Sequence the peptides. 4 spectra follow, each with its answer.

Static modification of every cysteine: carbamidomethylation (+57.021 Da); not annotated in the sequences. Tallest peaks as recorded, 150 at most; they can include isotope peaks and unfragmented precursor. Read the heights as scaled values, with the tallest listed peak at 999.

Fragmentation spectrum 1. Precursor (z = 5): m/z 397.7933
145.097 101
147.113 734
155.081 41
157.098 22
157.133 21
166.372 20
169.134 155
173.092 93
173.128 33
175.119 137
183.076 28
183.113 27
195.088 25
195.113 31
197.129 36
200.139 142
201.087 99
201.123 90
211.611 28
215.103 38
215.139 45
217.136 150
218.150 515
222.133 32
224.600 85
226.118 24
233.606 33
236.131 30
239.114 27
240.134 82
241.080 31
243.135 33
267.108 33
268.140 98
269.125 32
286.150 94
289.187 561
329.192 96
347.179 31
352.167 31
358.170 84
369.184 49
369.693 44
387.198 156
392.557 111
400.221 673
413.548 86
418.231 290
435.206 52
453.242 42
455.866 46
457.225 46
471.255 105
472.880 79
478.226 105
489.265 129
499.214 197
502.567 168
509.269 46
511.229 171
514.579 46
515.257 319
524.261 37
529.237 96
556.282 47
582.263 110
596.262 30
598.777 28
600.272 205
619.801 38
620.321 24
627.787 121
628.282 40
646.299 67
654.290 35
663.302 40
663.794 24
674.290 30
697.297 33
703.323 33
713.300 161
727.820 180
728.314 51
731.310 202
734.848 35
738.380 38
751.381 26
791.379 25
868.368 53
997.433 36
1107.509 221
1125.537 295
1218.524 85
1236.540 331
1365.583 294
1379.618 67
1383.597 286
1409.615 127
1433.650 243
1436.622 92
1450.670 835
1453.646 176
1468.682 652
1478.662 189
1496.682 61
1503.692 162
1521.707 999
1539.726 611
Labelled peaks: 147.113 (y1), 218.150 (y2), 289.187 (y3), 145.097 (y3++), 418.231 (y4), 489.265 (y5), 524.261 (y14+++), 286.150 (b2), 529.237 (b4), 600.272 (b5), 731.310 (b6), 868.368 (b7), 499.214 (b8++), 627.787 (b10++), 1383.597 (b11), 1496.682 (b12), 200.139 (y2-H2O), 201.123 (y2-NH3), 400.221 (y4-H2O), 471.255 (y5-H2O), 236.131 (y5-H2O++), 268.140 (b2-H2O), 269.125 (b2-NH3), 511.229 (b4-H2O), 582.263 (b5-H2O), 713.300 (b6-H2O), 1107.509 (b9-H2O), 1236.540 (b10-H2O), 1365.583 (b11-H2O), 1478.662 (b12-H2O), 387.198 (a3), 703.323 (a6), 1468.682 (a12), 173.092 (int AE-CO), 183.076 (int AE-H2O), 201.087 (int AE), 215.139 (int EL-CO), 239.114 (int HE-CO), 243.135 (int EL), 267.108 (int HE), 628.282 (b10++ iso1)
Top candidate: ERENAMHEKEELAEAAK (high, 99%)

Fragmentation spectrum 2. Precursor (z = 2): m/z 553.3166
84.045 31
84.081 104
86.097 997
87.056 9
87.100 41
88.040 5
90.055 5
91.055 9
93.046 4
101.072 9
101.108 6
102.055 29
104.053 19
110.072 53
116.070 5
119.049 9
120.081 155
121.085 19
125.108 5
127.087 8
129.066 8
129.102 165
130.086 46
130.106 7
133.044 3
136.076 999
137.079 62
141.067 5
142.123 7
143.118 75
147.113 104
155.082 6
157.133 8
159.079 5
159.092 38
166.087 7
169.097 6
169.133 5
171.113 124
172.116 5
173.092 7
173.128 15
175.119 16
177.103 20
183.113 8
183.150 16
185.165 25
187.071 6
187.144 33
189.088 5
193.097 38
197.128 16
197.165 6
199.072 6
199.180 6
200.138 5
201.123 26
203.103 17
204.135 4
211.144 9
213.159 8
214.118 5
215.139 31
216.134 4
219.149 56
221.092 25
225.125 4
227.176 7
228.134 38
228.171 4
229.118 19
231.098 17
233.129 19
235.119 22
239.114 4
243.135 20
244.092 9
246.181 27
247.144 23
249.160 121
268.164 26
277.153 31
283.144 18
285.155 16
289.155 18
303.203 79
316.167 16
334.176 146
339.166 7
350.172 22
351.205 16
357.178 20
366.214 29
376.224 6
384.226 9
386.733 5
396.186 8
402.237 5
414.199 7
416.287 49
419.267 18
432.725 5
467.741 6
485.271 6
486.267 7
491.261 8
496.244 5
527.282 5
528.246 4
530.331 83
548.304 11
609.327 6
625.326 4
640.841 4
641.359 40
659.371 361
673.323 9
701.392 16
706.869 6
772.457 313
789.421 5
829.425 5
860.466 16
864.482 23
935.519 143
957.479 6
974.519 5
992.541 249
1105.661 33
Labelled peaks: 147.113 (y1), 246.181 (y2), 303.203 (y3), 416.287 (y4), 530.331 (y5), 659.371 (y6), 772.457 (y7), 386.733 (y7++), 935.519 (y8), 992.541 (y9), 171.113 (b2), 334.176 (b3), 129.102 (y1-H2O), 130.086 (y1-NH3), 228.171 (y2-H2O), 641.359 (y6-H2O), 316.167 (b3-H2O), 673.323 (b6-NH3), 143.118 (a2), 193.097 (int GY-CO), 200.138 (int NL-CO), 215.139 (int LE-CO), 221.092 (int GY), 225.125 (int LE-H2O), 228.134 (int NL), 243.135 (int LE), 244.092 (int EN), 249.160 (int YL-CO), 277.153 (int YL), 285.155 (int NLG), 339.166 (int LEN-H2O), 357.178 (int LEN), 384.226 (int NLGV), 414.199 (int ENLG), 84.045 (E-H2O immonium), 84.081 (K-NH3 immonium), 86.097 (L/I immonium), 87.056 (N immonium), 101.108 (K immonium), 102.055 (E immonium), 136.076 (Y immonium), 87.100 (L/I immonium iso1), 130.106 (y1-H2O iso1), 137.079 (Y immonium iso1), 172.116 (b2 iso1)
Top candidate: LGYLENLGVK (high, 99%)

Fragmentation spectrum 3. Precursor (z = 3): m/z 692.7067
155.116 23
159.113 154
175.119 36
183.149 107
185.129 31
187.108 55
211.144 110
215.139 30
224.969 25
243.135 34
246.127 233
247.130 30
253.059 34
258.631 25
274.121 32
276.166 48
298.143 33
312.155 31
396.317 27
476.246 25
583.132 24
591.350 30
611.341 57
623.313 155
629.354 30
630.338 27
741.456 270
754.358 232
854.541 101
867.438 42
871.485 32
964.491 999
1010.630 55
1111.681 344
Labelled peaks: 175.119 (y1), 276.166 (y2), 476.246 (y4), 623.313 (y5), 754.358 (y6), 867.438 (y7), 964.491 (y8), 187.108 (b2), 629.354 (b6), 871.485 (b8), 611.341 (b6-H2O), 159.113 (a2), 183.149 (int IP-CO), 211.144 (int IP), 215.139 (int IE-CO), 243.135 (int IE)
Top candidate: SVIESLLEQIPLMFAETR (high, 99%)

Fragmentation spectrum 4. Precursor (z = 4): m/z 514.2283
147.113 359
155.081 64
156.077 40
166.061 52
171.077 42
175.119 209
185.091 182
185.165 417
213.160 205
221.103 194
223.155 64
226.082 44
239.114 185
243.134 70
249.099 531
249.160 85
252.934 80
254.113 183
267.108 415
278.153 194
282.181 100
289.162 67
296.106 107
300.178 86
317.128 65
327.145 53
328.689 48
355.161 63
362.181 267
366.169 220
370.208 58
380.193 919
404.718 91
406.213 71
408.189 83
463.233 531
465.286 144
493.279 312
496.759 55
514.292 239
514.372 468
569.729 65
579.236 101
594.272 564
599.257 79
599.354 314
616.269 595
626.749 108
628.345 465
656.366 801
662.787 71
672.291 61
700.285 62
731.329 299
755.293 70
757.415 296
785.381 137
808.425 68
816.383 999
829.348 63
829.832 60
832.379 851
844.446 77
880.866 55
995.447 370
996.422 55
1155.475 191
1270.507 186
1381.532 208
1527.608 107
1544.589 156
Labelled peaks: 147.113 (y1), 278.153 (y2), 406.213 (y4), 463.233 (y5), 594.272 (y6), 731.329 (y7), 366.169 (y7++), 832.379 (y8), 995.447 (y9), 1155.475 (y10), 243.134 (b2), 380.193 (b3), 493.279 (b4), 785.381 (b6), 569.729 (y10-NH3++), 626.749 (y11-NH3++), 1381.532 (y12-NH3), 1544.589 (y13-NH3), 829.348 (y14-NH3++), 362.181 (b3-H2O), 221.103 (int TH-H2O), 239.114 (int TH), 249.099 (int EH-H2O), 267.108 (int EH), 317.128 (int MGGA)
Top candidate: IEHLYENCYTHMGGAMK (high, 99%)

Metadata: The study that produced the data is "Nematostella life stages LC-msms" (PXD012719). Sample: Nematostella vectensis. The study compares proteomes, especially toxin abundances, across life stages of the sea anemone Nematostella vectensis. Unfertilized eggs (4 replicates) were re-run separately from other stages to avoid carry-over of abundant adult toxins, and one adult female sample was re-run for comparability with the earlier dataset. The enzyme used for digestion was trypsin. Spectrometer: Q Exactive. Multiply charged fragments may be listed at their singly charged m/z, since the data were charge-deconvoluted.